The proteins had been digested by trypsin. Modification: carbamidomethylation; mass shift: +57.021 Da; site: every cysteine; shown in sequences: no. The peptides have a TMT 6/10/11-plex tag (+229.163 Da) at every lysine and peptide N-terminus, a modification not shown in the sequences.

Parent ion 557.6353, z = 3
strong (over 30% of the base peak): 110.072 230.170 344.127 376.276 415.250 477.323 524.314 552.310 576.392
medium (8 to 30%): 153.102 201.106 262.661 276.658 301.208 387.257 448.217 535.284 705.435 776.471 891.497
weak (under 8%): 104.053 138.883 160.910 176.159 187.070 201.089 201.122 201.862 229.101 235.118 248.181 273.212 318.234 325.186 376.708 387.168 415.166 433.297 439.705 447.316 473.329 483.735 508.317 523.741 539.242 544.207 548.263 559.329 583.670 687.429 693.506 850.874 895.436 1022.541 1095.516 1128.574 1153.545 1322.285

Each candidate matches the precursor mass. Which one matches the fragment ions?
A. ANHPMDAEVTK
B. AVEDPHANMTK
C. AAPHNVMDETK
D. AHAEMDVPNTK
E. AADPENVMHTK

A fits best. The counts of b and y ions that match are 17 for A, 3 for B, 3 for C, 3 for D and 3 for E.

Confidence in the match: confident, 99%
Annotated peaks:
m/z 104.053: imm. M
m/z 110.072: imm. H
m/z 187.070: int(DA)
m/z 201.089: int(AE)
m/z 201.106: int(PM-CO)
m/z 201.122: int(VT)
m/z 229.101: int(PM)
m/z 230.170: tag ion
m/z 235.118: int(HP)
m/z 273.212: a1
m/z 276.658: b3++
m/z 301.208: b1
m/z 325.186: b4++
m/z 344.127: int(PMD)
m/z 376.276: y1
m/z 387.257: a2
m/z 415.166: int(PMDA)
m/z 415.250: b2
m/z 439.705: b6-NH3++
m/z 448.217: b6++
m/z 477.323: y2
m/z 483.735: b7++
m/z 524.314: a3
m/z 535.284: b3-NH3
m/z 544.207: int(PMDAE)
m/z 548.263: b8++
m/z 552.310: b3
m/z 576.392: y3
m/z 687.429: y4-H2O
m/z 705.435: y4
m/z 776.471: y5
m/z 891.497: y6
m/z 895.436: b6
m/z 1022.541: y7
m/z 1095.516: b8